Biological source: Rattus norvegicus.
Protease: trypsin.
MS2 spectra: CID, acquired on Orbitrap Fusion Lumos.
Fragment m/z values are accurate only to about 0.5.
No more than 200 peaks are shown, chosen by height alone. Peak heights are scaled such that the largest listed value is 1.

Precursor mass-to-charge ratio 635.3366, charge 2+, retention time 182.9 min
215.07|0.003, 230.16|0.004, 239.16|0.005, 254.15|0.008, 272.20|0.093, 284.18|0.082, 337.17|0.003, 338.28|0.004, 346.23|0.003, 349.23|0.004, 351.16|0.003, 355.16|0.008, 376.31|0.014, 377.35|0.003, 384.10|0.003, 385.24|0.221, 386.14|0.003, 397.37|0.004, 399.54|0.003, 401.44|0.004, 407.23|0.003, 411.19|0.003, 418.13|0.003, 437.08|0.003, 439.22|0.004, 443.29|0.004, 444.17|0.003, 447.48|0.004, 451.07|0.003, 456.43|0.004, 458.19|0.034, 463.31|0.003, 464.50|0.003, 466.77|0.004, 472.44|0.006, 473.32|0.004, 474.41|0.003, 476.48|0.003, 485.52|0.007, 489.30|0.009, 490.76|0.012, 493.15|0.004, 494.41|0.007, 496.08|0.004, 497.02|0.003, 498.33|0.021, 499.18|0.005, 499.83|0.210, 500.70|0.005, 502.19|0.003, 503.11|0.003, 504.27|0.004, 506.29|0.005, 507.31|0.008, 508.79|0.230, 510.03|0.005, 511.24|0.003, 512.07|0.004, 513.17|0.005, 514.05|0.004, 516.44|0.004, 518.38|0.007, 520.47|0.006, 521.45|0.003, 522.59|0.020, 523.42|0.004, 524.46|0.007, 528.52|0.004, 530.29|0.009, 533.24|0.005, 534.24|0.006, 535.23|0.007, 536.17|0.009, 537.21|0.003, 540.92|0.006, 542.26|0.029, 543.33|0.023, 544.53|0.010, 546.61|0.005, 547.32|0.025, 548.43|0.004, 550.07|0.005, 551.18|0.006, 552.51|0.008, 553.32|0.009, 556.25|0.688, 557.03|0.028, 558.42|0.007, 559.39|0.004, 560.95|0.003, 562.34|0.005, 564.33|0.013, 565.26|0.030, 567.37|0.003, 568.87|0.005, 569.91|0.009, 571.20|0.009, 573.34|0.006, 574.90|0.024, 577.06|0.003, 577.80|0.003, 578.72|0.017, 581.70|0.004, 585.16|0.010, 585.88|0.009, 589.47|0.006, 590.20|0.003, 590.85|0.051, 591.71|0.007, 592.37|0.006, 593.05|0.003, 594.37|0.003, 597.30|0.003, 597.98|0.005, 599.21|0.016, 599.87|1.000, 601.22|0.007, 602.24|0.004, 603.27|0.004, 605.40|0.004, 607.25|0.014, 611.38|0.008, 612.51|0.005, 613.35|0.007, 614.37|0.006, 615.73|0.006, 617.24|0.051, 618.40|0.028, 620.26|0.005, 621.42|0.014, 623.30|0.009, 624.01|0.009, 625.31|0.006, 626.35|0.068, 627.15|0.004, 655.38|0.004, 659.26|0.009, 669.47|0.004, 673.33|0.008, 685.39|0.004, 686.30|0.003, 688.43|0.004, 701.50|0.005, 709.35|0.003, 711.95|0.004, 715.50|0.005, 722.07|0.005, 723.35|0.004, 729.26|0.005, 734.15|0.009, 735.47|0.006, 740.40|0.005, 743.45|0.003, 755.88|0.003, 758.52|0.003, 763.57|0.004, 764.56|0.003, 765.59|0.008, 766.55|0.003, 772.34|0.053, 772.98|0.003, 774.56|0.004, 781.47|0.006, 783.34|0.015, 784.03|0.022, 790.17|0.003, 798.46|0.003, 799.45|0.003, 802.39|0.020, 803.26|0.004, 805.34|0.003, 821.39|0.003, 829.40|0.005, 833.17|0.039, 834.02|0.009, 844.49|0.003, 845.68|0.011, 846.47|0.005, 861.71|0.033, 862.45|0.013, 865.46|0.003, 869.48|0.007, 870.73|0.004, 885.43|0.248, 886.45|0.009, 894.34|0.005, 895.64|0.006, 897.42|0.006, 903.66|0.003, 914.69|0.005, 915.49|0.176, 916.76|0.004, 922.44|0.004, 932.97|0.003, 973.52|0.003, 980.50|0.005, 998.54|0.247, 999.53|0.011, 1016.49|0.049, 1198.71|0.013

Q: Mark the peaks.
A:
y_2 or b_3 272.20
y_3 385.24
y_3 isotope 386.14
y_4 498.33
y_4 isotope 499.18
y_8++ 499.83
p-H2O++ 626.35
b_7 772.34
b_8 885.43
b_8 isotope 886.45
y_8 or b_9 998.54

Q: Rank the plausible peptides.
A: (ac)-AASEEELLLPR 99%